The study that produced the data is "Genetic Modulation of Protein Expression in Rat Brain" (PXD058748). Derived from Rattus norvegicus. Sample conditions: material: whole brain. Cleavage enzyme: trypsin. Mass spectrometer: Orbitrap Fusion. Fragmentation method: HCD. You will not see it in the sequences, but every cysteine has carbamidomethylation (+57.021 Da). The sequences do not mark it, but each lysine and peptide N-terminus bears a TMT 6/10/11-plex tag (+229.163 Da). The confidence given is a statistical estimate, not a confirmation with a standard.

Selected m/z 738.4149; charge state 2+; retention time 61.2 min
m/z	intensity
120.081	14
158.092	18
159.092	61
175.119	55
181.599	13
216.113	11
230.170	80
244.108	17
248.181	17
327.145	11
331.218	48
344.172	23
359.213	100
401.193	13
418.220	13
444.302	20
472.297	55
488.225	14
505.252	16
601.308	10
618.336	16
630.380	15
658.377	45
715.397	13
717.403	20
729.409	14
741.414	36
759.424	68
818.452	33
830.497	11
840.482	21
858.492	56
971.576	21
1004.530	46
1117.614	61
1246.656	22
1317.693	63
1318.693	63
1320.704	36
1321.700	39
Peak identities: y1-NH3 158.092 | imm(W) 159.092 | y1 175.119 | internal GW-CO 216.113 | tag ion 230.170 | internal GW 244.108 | a1 331.218 | y2-NH3 344.172 | b1 359.213 | y3-NH3 401.193 | y3 418.220 | a2 444.302 | b2 472.297 | y4-NH3 488.225 | y4 505.252 | y5-NH3 601.308 | y5 618.336 | a3 630.380 | b3 658.377 | y6 717.403 | precursor-H2O++ 729.409 | b4-H2O 741.414 | b4 759.424 | y7 818.452 | a5 830.497 | b5-H2O 840.482 | b5 858.492 | b6 971.576 | y8 1004.530 | y9 1117.614
Hits:
* ELWTVLSGWR [near certain]
Modifications: only the fixed ones
Molecular formula: C67[13C]4H107N16[15N]O17
Monoisotopic mass: 1474.8135 Da
Explained intensity: 78%
Bonds covered: 8 of 9
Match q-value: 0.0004
Protein match: Sorcin (Sri, A0ABK0LNI2)
Species: Rattus norvegicus